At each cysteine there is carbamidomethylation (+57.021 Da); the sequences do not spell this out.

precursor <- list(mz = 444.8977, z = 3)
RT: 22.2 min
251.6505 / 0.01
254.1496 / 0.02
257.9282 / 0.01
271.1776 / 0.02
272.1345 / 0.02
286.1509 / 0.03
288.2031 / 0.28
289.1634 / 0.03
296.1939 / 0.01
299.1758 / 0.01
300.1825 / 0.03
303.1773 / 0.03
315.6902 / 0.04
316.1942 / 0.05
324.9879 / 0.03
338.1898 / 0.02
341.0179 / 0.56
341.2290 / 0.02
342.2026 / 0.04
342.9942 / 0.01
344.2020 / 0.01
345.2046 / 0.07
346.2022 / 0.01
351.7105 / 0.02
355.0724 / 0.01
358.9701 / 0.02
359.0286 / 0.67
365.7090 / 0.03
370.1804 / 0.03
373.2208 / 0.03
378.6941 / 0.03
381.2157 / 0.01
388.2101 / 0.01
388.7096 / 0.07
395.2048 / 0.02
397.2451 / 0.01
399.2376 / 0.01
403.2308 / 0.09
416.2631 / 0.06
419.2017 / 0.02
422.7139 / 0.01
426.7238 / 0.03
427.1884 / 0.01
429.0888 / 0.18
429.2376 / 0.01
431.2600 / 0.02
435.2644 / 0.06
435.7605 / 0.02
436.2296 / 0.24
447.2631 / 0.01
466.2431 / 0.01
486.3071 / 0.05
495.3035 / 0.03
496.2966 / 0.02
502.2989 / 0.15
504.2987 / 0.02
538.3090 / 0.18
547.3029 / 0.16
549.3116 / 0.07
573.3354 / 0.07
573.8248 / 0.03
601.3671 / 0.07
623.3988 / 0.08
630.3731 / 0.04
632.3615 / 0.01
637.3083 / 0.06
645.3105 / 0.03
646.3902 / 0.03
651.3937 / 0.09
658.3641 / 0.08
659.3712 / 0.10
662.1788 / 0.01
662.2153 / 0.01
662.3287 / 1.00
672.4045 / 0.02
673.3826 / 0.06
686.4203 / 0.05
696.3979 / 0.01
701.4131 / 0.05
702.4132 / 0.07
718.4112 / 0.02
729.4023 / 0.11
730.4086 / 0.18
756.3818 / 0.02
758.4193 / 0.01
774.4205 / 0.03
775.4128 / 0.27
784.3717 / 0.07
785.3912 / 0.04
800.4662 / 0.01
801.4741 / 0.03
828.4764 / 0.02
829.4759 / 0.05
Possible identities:
1) ASVHAGNFLFNR, high
Modifications: none
Molecular formula: C60H89N19O16
Calculated mass: 1331.6735 Da
Matched intensity: 8%
Protein's organism: Myxococcus xanthus
Peak assignments:
* 289.1634 = y2
* 436.2296 = y3
* 549.3116 = y4
* 395.2048 = b4
* 466.2431 = b5
* 637.3083 = b7
* 784.3717 = b8
* 272.1345 = y2-NH3
* 419.2017 = y3-NH3
* 756.3818 = a8
Probable second peptide in the scan: ALRPGYAVVDLR/3 at m/z 443.93, with y2 288.2031, b3 341.2290, y3 403.2308, b5 495.3035, y4 502.2989, y5 601.3671, b6 658.3641, y6 672.4045, b7 729.4023, b8 828.4764

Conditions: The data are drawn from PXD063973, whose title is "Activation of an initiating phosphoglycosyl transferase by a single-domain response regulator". Origin (species): Myxococcus xanthus DK 1622. The sample: strain: DK1622 background; material: cells. enzyme=trypsin. Acquired on Orbitrap Exploris 480 with HCD.